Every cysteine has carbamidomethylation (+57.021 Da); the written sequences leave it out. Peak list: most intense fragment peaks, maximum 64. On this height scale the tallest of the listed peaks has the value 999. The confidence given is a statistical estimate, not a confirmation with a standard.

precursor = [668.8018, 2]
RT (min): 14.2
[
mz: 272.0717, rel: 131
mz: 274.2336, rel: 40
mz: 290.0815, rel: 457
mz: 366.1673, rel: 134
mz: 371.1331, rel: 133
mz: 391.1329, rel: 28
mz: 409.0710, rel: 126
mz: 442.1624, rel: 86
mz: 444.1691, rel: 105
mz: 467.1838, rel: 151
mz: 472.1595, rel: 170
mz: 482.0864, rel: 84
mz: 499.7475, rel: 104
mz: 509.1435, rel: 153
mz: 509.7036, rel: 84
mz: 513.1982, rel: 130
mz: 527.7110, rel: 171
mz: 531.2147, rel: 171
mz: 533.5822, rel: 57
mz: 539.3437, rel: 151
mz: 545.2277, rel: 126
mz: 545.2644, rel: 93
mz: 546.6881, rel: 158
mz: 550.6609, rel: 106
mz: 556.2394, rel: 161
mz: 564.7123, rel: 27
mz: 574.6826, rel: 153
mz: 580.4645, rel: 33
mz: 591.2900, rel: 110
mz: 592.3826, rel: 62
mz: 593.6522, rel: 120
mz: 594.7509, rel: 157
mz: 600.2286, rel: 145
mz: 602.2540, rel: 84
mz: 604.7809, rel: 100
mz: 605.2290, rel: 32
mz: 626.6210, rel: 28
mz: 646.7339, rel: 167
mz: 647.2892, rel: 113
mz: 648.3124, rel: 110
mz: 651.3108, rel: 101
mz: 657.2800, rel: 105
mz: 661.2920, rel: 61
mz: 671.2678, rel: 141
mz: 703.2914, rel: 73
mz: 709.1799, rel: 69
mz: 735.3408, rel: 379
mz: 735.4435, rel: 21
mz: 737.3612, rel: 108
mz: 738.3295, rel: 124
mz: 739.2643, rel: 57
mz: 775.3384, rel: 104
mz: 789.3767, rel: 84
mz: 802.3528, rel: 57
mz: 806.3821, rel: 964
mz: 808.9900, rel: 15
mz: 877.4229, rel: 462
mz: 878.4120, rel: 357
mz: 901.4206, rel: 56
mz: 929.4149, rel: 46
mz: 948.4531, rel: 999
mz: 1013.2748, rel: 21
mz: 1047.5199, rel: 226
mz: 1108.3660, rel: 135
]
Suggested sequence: ECVAAASGSEEVK
Reliability: 0.99
Formula: C53H89N15O23S
Error: -6.4 ppm
Share of listed intensity explained: 48%
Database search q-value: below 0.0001
From protein: Kinectin 1 (KTN1, A0AAA9SFW6)
Species: Bos taurus
Precursor neutral mass: 1335.589 Da
Order not fixed by the main ion series: E1-C2, S9-K13
Peaks accounted for: 272.0717 b2-H2O; 290.0815 b2; 371.1331 b3-H2O; 442.1624 b4-H2O; 513.1982 b5-H2O; 531.2147 b5; 591.2900 y5; 602.2540 b6; 648.3124 y6; 671.2678 b7-H2O; 735.3408 y7; 806.3821 y8; 877.4229 y9; 948.4531 y10; 1047.5199 y11

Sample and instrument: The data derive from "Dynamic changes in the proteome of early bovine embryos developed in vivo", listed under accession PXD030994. Sample from Bos taurus. The digest was prepared with trypsin. Acquisition instrument: timsTOF Pro.